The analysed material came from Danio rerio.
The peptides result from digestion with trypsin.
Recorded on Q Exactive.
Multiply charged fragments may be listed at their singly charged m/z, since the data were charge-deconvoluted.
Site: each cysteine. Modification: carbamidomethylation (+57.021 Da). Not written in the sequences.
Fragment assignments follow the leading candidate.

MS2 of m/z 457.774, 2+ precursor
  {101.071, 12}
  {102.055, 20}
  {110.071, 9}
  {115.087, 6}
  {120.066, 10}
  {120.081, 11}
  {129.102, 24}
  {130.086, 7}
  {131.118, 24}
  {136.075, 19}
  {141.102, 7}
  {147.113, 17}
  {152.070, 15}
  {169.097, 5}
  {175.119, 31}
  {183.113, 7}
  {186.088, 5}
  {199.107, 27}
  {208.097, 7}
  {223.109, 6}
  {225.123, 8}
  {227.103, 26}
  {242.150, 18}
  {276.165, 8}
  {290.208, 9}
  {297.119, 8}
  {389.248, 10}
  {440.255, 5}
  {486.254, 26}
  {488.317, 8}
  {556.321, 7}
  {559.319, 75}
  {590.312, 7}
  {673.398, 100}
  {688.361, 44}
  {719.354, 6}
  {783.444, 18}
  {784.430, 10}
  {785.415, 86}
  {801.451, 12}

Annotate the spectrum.
175.119 y1 +R; 276.165 y2 +T; 389.248 y3 +L; 488.317 y4 +V; 673.398 y6 +GQ; 801.451 y7 +Q; 242.150 b2 +LQ; 783.444 y7-H2O; 784.430 y7-NH3; 225.123 b2-NH3; 101.071 imm. Q

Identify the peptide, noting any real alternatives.
1. LQGQVLTR 0.99

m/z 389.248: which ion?
m/z 389.248: y3, the last 3 residues (LTR), charge 1+.

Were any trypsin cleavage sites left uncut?
Count: 0.

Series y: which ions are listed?
y1, y2, y3, y4, y6 and y7.